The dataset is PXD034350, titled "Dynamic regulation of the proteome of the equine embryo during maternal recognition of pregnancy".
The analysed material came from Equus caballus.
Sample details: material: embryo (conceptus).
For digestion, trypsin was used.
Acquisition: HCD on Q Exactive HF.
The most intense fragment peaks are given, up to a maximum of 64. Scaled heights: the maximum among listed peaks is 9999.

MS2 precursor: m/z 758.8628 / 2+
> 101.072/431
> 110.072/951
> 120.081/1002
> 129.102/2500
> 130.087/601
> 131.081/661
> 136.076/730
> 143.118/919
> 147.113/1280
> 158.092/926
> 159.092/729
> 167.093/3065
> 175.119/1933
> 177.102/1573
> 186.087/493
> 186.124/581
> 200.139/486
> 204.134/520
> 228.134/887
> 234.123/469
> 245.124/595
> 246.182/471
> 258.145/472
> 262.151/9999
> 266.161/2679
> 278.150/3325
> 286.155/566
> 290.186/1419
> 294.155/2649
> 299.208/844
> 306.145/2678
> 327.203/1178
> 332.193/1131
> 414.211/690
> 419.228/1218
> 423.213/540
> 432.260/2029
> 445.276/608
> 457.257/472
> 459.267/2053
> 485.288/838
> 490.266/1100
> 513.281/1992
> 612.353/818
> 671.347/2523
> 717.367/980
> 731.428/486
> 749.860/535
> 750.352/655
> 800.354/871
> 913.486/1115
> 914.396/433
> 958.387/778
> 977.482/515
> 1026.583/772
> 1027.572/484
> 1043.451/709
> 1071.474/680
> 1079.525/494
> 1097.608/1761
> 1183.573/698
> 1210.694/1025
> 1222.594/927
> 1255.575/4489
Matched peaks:
175.119: y1
262.151: y2
800.354: y6
914.396: y7
1043.451: y8
717.367: b5
977.482: b7
1255.575: b9
158.092: y1-NH3
245.124: y2-NH3
457.257: b3-NH3
177.102: a1
290.186: a2
749.860: prec-H2O(2+)
750.352: prec-NH3(2+)
513.281: internal LREN
120.081: imm F
136.076: imm Y
Assignment: (+57.02)-FLRENPYYDSR, 55%